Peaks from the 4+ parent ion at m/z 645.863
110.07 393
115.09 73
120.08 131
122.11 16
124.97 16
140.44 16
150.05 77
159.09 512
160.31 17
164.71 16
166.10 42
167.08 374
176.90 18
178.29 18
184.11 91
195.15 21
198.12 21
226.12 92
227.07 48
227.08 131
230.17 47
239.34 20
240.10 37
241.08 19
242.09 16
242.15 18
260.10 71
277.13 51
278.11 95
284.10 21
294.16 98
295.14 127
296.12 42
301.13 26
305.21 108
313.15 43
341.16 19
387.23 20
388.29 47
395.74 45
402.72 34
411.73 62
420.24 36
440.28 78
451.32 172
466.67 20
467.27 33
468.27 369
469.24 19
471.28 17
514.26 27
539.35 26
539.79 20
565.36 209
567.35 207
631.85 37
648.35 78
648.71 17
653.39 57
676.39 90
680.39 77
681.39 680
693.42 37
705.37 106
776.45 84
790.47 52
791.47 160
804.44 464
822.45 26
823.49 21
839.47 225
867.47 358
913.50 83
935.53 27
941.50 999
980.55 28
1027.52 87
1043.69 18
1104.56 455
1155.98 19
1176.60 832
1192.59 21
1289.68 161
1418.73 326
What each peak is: 110.07 imm H; 120.08 imm F; 294.16 int. GVH; 305.21 intact tag; 387.23 y4-NH3^2; 395.74 y4^2; 420.24 b1; 451.32 y1; 565.36 y2; 648.35 b3; 676.39 y3-NH3; 693.42 y3; 705.37 b4; 776.45 a5; 790.47 y4; 804.44 b5; 913.50 a6; 941.50 b6; 1104.56 b7
Peptide: [TMTpro]-DLDGVHYALEFLIPQNK[TMTpro]
Est. probability: 0.99
Calculated monoisotopic mass: 2579.4245 Da
Explained intensity: 36%
Backbone bonds with an ion: 10 of 16
Neutral mass: 2579.423 Da
Residues whose order the peaks leave open: L2-D3, A8-I13

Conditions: Peptides were generated by digestion with trypsin. The spectra were recorded on Orbitrap Exploris 480. Multiply charged fragments may be listed at their singly charged m/z, since the data were charge-deconvoluted.